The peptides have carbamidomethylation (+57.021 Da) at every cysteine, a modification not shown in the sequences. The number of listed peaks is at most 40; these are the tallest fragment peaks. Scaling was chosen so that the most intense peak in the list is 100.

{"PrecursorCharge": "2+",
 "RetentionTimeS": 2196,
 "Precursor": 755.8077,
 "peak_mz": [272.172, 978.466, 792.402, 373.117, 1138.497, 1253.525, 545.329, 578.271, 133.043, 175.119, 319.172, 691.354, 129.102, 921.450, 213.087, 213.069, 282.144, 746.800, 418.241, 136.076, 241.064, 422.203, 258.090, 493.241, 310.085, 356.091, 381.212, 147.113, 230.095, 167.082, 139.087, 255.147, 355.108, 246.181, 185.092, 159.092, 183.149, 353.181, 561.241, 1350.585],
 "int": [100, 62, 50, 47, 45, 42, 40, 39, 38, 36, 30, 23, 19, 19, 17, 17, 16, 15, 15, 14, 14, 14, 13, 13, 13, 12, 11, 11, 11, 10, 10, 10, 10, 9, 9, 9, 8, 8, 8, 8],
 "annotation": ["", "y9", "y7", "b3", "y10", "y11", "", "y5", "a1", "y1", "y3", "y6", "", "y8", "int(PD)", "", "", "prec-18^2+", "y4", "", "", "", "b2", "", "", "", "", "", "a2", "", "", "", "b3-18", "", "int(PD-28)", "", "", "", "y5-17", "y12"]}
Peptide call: CPDCGETICVGSR (confidence 99%)
Formula: C57H95N19O23S3; Intensity explained: 60%; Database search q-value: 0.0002; Taxon: Treponema denticola; Neutral mass: 1509.601 Da; Order taken from the database: G11-S12

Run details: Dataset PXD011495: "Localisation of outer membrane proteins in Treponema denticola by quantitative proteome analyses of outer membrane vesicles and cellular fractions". The sample under study is from Treponema denticola ATCC 35405. The digestion used trypsin. The instrument in this experiment was Q Exactive.